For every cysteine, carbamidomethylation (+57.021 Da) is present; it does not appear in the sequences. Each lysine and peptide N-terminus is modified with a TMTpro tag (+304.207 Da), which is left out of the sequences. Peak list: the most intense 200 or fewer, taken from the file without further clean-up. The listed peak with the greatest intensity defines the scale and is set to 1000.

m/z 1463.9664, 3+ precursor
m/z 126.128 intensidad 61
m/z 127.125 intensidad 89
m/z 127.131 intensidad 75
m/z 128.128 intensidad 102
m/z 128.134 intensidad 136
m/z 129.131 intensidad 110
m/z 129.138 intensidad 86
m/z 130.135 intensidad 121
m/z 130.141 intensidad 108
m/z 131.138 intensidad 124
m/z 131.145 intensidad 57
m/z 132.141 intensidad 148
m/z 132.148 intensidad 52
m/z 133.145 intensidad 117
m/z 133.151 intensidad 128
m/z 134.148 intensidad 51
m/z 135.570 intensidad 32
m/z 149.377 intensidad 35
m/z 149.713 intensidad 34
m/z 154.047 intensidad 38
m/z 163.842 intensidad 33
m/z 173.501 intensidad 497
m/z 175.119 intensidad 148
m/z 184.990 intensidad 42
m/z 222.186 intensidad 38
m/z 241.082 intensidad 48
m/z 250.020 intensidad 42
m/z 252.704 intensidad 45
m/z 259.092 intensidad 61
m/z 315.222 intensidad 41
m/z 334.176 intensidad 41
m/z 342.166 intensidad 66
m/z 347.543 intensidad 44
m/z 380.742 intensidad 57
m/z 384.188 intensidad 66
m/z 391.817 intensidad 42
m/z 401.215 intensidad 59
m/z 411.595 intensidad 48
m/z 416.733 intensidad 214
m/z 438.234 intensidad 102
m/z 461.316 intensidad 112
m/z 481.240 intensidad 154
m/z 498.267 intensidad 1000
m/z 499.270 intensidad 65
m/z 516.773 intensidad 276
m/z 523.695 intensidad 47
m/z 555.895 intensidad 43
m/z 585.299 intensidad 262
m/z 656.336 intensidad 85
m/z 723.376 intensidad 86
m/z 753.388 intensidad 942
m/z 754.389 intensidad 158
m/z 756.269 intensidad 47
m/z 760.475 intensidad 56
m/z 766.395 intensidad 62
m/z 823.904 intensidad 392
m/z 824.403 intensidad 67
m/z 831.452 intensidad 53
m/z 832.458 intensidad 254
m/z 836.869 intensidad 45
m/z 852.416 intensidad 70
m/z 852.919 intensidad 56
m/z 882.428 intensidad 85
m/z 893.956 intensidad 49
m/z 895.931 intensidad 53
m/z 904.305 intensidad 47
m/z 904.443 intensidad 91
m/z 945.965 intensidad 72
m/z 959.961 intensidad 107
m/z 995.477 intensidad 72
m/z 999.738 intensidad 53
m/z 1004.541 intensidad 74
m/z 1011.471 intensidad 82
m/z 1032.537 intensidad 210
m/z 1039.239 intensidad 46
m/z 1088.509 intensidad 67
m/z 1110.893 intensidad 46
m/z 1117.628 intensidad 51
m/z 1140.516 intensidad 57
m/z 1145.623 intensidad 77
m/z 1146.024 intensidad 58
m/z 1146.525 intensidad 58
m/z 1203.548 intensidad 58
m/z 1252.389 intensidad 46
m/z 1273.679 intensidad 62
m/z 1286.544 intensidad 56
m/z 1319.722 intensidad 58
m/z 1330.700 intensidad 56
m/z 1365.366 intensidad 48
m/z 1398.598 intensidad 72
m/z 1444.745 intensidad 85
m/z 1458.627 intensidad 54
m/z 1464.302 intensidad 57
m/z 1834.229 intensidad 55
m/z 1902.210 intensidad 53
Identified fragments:
y1 175.119
y3 401.215
y4 498.267
y5 585.299
y6 656.336
y7 753.388
y8 882.428
y9 1011.471
y10 1140.516
y12 1398.598
b1 461.316
b4 832.458
b4++ 416.733
b6 1032.537
b6++ 516.773
b7 1145.623
b8 1273.679
b9 1330.700
b10 1444.745
b11++ 766.395
b12++ 823.904
b13++ 852.416
b14++ 895.931
b15++ 959.961
b16++ 995.477
b18++ 1088.509
b19++ 1146.024
y3-NH3 384.188
y4-NH3 481.240
a6 1004.541
a7 1117.628
internal EE-H2O 241.082
internal EE 259.092
tag reporter 126.128
tag reporter 127.125
tag reporter 127.131
tag reporter 128.128
tag reporter 128.134
tag reporter 129.131
tag reporter 129.138
tag reporter 130.135
tag reporter 130.141
tag reporter 131.138
tag reporter 131.145
tag reporter 132.141
tag reporter 132.148
tag reporter 133.145
tag reporter 133.151
tag reporter 134.148
y4 isotope 499.270
y7 isotope 754.389
b12++ isotope 824.403
b13++ isotope 852.919
b19++ isotope 1146.525
Assignment: RQQDAEIQGNSDGSQAGEDNAEEEEEEEEEPASPPER
Probability correct: 99%
Monoisotopic mass: 4388.8833 Da | Precursor error: -1.4 ppm | Explained intensity: 75% | Cleavages seen: 25 of 36 | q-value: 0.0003 | Protein's organism: Rattus norvegicus

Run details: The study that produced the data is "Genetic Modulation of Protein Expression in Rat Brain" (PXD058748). Species sampled: Rattus norvegicus. Sample details: material: whole brain. The protein sample was treated with trypsin for digestion. Tandem mass spectra were obtained on Orbitrap Fusion by means of HCD fragmentation.